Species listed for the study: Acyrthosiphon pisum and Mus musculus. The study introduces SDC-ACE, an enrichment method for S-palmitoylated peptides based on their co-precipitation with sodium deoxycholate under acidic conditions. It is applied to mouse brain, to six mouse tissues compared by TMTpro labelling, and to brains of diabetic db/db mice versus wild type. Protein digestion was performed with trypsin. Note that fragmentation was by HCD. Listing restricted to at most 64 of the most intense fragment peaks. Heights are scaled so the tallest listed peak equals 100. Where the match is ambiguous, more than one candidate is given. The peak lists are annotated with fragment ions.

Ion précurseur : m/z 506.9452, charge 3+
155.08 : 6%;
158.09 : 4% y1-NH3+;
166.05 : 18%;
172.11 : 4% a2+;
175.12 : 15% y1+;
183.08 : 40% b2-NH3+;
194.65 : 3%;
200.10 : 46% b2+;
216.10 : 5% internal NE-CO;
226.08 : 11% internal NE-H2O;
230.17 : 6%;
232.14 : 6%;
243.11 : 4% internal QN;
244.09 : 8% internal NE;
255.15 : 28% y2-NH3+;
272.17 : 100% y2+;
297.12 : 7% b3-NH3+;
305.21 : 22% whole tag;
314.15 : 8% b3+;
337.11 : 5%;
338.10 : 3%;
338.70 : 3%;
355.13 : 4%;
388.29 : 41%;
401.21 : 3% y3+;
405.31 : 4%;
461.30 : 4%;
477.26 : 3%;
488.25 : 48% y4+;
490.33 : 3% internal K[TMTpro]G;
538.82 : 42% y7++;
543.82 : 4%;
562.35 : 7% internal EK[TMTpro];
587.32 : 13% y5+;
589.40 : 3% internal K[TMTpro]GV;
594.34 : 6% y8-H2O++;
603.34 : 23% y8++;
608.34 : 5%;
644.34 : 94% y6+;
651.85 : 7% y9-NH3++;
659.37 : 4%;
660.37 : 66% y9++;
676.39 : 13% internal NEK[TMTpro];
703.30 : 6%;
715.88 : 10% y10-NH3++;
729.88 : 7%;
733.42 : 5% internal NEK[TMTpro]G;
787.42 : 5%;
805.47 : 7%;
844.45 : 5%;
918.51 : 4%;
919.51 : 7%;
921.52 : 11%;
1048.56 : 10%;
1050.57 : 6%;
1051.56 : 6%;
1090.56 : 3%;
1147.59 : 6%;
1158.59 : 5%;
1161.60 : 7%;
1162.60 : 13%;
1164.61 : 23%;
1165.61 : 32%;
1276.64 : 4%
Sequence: AQNEK[TMTpro]GVSEPR
Estimated confidence: 0.99
Alternative assignments: none
Modifications: a TMTpro tag on K5 | Molecular formula: C57[13C]7H108N18[15N]2O22 | Calculated mass: 1517.8123 Da | Intensity explained: 69% | Cleavages seen: 9 of 10 | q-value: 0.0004 | Protein: Titin (Ttn, A2ASS6) | Taxon: Mus musculus | Measured neutral mass: 1517.814 Da